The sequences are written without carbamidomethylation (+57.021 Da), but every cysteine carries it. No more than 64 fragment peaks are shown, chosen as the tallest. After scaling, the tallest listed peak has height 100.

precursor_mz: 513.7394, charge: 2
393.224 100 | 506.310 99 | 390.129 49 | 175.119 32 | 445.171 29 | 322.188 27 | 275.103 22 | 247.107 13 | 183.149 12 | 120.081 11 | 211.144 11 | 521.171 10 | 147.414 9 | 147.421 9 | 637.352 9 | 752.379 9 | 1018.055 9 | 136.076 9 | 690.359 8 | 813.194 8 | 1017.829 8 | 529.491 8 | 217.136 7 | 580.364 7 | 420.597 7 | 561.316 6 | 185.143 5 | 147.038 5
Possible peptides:
1. [Gln->pyro-Glu]-QYDMLAFR | near certain, 99%
Chemical formula: C47H67N11O13S | Theoretical neutral mass: 1025.4641 Da | Error: +0.2 ppm | Matched intensity: 72% | Cleavages seen: 6 of 7 | Neutral mass: 1025.464 Da | Residues whose order the peaks leave open: Q1-Y2
Labelled peaks: 393.22: y(3), 506.31: y(4), 390.13: b(3), 175.12: y(1), 322.19: y(2), 275.10: b(2), 247.11: a(2), 120.08: immonium F, 521.17: b(4), 637.35: y(5), 752.38: y(6), 136.08: immonium Y

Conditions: Organisms in this study: Spodoptera frugiperda and Trichoplusia ni. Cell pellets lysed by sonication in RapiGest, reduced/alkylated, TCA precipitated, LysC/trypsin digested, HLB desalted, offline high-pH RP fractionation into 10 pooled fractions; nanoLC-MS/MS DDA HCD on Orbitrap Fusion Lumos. Sample conditions: strain: High Five; material: cells; extract: tryptic peptides, high pH reversed-phase prefractionated; method: MaxQuant Andromeda peak list, HCD FTMS. Enzyme: trypsin. Multiply charged fragments may be listed at their singly charged m/z, since the data were charge-deconvoluted.